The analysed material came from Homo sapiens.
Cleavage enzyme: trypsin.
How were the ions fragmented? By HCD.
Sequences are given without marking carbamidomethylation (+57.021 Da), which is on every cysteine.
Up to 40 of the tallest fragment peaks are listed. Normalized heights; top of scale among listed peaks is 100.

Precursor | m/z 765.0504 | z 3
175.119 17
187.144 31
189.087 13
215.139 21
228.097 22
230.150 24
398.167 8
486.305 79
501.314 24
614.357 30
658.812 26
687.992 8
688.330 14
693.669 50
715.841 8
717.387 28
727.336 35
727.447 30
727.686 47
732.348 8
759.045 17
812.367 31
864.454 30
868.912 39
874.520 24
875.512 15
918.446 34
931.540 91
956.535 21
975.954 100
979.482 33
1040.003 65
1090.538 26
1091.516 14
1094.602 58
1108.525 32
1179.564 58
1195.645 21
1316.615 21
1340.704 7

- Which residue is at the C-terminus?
  Arginine, written R.

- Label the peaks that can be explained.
  175.119 = y1+, 501.314 = y4+, 717.387 = y6+, 864.454 = y7+, 979.482 = y8+, 1108.525 = y9+, 1179.564 = y10+, 1316.615 = y11+, 658.812 = y11++, 732.348 = y12++, 812.367 = y13++, 868.912 = y14++, 918.446 = y15++, 975.954 = y16++, 1040.003 = y17++, 693.669 = y17+++, 215.139 = b2+, 187.144 = a2+, 759.045 = precursor-H2O+++, 230.150 = int TK

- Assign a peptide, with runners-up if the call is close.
  ITKDVICFHAEDFTDVVQR 99%